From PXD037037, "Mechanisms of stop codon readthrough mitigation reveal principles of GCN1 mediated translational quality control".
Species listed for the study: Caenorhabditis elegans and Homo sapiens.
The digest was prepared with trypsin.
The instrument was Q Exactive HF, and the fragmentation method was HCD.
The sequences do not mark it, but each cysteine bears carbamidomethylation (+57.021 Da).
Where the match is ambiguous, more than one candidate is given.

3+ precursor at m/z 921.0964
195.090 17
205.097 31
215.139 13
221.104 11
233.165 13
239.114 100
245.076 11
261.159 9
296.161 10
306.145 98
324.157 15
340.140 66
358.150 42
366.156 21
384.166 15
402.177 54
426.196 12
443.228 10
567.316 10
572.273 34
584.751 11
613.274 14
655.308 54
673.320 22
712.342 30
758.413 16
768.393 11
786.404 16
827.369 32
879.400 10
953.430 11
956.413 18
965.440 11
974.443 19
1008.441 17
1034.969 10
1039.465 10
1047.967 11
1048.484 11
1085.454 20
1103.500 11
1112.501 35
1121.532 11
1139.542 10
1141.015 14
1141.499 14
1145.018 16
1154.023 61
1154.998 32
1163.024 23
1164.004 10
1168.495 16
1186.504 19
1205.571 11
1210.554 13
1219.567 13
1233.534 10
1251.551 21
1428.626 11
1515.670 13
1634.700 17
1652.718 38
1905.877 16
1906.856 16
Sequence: HTYPGGVDEETIESHPPTFETLFGT, probability 99%
Modified residues: none
Molecular formula: C124H177N29O43
Monoisotopic mass: 2760.2555 Da
Precursor mass error: +4.3 ppm
Explained intensity: 64%
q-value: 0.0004
Protein: Cuticle collagen 8 (col-8, P18833)
Location: 48-72
Organism: Caenorhabditis elegans
Specificity: one end was not made by the enzyme
Residues whose order the peaks leave open: H1-T2, P4-G5, I12-E13, P16-T18, F23-T25
Assigned peaks: 205.097 -> internal FG, 215.139 -> internal TI, 221.104 -> b2-H2O, 233.165 -> internal LF-CO, 239.114 -> b2, 245.076 -> internal DE, 261.159 -> internal LF, 296.161 -> internal PPT, 306.145 -> y3-H2O, 324.157 -> y3, 384.166 -> b3-H2O, 402.177 -> b3, 426.196 -> internal PGGVD, 443.228 -> internal PPTF, 572.273 -> internal PPTFE, 584.751 -> b11-H2O 2+, 613.274 -> b6, 673.320 -> internal PPTFET, 712.342 -> b7, 827.369 -> b8, 956.413 -> b9, 965.440 -> b18-H2O 2+, 974.443 -> b18 2+, 1047.967 -> b19 2+, 1085.454 -> b10, 1103.500 -> y20 2+, 1112.501 -> b20 2+, 1154.023 -> b21-H2O 2+, 1163.024 -> b21 2+, 1168.495 -> b11-H2O, 1186.504 -> b11, 1210.554 -> b22-H2O 2+, 1219.567 -> b22 2+, 1428.626 -> b13, 1515.670 -> b14, 1634.700 -> b15-H2O, 1652.718 -> b15